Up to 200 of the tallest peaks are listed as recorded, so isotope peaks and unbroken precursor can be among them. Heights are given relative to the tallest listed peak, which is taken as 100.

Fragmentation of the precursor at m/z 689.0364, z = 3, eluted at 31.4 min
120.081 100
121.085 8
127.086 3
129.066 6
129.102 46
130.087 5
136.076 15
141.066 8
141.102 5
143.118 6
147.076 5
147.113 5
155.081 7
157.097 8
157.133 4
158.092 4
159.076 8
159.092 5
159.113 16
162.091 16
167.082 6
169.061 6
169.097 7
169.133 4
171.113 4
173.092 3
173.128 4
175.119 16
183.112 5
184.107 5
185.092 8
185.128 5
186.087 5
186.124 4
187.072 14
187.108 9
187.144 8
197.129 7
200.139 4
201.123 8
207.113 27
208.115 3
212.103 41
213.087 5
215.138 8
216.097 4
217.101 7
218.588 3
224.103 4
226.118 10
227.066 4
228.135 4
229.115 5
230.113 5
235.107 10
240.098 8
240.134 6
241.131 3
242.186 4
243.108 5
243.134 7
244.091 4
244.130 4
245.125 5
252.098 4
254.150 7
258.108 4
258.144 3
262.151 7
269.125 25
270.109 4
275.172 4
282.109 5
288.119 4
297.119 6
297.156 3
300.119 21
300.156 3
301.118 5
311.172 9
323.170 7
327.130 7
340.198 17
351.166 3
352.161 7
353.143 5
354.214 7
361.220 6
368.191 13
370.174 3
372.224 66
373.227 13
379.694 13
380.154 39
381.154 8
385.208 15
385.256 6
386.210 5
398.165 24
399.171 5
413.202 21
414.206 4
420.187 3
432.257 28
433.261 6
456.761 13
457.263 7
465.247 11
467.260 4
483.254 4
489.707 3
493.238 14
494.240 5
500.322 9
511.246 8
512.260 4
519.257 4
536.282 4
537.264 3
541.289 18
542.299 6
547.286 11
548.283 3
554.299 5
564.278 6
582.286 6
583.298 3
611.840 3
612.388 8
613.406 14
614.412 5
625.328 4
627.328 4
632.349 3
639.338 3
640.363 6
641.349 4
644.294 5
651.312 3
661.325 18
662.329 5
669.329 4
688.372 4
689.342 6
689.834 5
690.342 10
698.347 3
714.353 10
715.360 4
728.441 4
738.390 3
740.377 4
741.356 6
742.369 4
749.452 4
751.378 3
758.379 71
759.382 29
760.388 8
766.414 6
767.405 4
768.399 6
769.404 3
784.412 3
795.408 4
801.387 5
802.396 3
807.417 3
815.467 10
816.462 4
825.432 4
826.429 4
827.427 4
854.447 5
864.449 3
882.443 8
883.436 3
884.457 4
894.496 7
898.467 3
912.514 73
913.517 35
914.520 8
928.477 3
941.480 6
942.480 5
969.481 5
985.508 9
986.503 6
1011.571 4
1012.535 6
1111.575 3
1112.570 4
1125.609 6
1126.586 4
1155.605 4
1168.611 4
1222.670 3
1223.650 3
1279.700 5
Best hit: EGAGTIASVGPNVPSDLKPGAK
Est. probability: 90%
Calculated monoisotopic mass: 2064.0851 Da; Explained intensity: 34%; Backbone bonds with an ion: 13 of 21; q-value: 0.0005
Peak identities: 147.113 y1, 275.172 y3, 372.224 y4, 500.322 y5, 613.406 y6, 728.441 y7, 815.467 y8, 912.514 y9, 456.761 y9^2, 1011.571 y10, 1222.670 y12, 611.840 y12^2, 1279.700 y13, 640.363 y13^2, 187.072 b2, 258.108 b3, 129.102 y1-18, 130.087 y1-17, 200.139 y2-18, 201.123 y2-17, 258.144 y3-17, 354.214 y4-18, 894.496 y9-18, 169.061 b2-18, 240.098 b3-18, 297.119 b4-18, 398.165 b5-18, 511.246 b6-18, 582.286 b7-18, 669.329 b8-18, 768.399 b9-18, 159.076 a2, 230.113 a3, 186.087 int GAG, 226.118 int PGA, 244.130 int SVG, 254.150 int VGP, 269.125 int GPN, 282.109 int PSD-18, 300.119 int PSD, 311.172 int PNV, 368.191 int VGPN, 413.202 int PSDL, 373.227 y4 M+1, 399.171 b5-18 M+1, 414.206 int PSDL M+1, 457.263 y9^2 M+1, 614.412 y6 M+1, 769.404 b9-18 M+1, 913.517 y9 M+1, 914.520 y9 M+2

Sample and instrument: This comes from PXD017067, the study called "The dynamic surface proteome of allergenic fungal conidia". Recorded for this sample: organism: Alternaria alternata; material: resting conidia. Digest: trypsin. Spectra from Q Exactive.